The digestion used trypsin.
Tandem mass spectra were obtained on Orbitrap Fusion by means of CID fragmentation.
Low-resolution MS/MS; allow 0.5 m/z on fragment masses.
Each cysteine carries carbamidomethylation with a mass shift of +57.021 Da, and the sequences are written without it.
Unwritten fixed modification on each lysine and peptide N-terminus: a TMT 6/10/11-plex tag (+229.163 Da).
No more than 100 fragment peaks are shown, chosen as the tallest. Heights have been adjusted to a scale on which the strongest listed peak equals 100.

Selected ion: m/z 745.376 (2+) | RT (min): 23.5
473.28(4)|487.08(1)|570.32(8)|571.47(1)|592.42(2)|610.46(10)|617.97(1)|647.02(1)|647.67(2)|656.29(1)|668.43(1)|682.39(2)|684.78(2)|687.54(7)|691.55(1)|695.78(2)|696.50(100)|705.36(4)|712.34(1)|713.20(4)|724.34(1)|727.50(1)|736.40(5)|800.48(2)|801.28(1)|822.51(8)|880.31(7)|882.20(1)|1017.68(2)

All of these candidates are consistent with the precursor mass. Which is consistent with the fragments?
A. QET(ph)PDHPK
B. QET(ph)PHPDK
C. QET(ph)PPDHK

Option A, QET(ph)PDHPK. Totals of matched b and y ions: 7 for A, 3 for B and 3 for C.

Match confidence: very high
Labelled peaks:
m/z 696.50: precursor-H3PO4 2+
m/z 610.46: y3
m/z 570.32: b3-H3PO4
m/z 822.51: y5
m/z 880.31: b5
m/z 736.40: precursor-H2O 2+
m/z 473.28: y2
m/z 1017.68: b6
m/z 592.42: y3-H2O
m/z 571.47: b3-H3PO4 isotope